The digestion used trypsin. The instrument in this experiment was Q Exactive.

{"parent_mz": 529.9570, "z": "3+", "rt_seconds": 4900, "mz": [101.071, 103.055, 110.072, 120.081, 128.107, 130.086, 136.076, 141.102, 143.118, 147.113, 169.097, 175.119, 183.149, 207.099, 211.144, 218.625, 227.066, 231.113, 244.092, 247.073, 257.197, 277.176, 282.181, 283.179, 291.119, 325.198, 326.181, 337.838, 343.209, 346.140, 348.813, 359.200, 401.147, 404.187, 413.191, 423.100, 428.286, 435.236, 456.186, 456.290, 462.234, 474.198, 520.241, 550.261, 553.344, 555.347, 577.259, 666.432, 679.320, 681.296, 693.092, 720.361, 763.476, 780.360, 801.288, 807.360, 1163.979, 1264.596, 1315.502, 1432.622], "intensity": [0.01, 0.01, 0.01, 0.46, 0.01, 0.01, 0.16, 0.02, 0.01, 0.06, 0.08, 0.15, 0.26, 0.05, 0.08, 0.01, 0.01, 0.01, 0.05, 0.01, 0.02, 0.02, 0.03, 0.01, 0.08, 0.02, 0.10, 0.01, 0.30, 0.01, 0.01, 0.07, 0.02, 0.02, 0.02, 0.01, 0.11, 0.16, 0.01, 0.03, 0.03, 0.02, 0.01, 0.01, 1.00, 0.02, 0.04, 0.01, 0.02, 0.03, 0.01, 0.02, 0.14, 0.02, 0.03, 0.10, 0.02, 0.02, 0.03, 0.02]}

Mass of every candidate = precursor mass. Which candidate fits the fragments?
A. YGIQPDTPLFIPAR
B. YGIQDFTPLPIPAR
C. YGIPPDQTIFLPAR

Choice B, YGIQDFTPLPIPAR.

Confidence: very high
Ion assignments: 101.071 = imm Q; 120.081 = imm F; 136.076 = imm Y; 141.102 = int(PA-CO); 169.097 = int(PA); 175.119 = y1; 183.149 = int(PL-CO); 211.144 = int(PL); 244.092 = int(QD); 277.176 = y5++; 282.181 = int(IPA); 325.198 = y3-H2O; 326.181 = y3-NH3; 343.209 = y3; 456.290 = y4; 462.234 = b4; 553.344 = y5; 577.259 = b5; 666.432 = y6; 763.476 = y7; 807.360 = b7-H2O